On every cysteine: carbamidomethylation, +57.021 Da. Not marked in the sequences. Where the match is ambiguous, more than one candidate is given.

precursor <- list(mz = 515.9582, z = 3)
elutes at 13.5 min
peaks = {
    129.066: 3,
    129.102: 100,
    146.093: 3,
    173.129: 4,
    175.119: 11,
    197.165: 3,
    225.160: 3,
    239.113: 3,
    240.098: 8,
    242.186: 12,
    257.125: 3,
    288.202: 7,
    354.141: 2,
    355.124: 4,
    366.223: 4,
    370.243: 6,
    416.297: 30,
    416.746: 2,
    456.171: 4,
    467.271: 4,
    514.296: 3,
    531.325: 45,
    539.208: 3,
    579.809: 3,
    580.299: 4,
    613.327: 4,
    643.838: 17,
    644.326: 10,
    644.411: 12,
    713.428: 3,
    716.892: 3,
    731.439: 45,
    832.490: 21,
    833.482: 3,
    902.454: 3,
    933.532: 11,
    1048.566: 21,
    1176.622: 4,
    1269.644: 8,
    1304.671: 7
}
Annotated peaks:
175.119,y(1)
225.160,b(2)-17
242.186,b(2)
257.125,internal-QQ
288.202,y(2)
366.223,y(6)^2
370.243,b(3)
416.297,y(3)
416.746,y(7)^2
467.271,y(8)^2
514.296,y(4)-17
531.325,y(4)
579.809,y(10)-18^2
580.299,y(10)-17^2
613.327,b(5)
643.838,y(11)-18^2
644.326,y(11)-17^2
644.411,y(5)
713.428,y(6)-18
716.892,y(12)^2
731.439,y(6)
832.490,y(7)
902.454,b(8)
933.532,y(8)
1048.566,y(9)
1176.622,y(10)
1304.671,y(11)
Rank 1: LKQQDTTSIDKLR (very strong)
Modified residues: none | Chemical formula: C65H116N20O23 | Error: +0.4 ppm | Share of listed intensity explained: 67% | Bond coverage: 12 of 12 | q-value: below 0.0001 | Source protein: Uncharacterized protein (SMACR_02998, A0A8S9A1X2) | Observed mass: 1544.853 Da

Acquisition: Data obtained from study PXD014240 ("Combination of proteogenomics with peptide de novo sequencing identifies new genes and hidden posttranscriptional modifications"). Sample source (organism): Sordaria macrospora. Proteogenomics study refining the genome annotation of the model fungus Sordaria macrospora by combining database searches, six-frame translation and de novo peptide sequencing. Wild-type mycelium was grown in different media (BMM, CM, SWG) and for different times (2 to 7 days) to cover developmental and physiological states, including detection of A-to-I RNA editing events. Sample conditions: strain: R19027 (wild type); genotype: wild type; genome: PRJNA391581; material: mycelium; time: 7 days; medium: BMM liquid medium; method: trypsin digestion, pH 8. Digested with trypsin.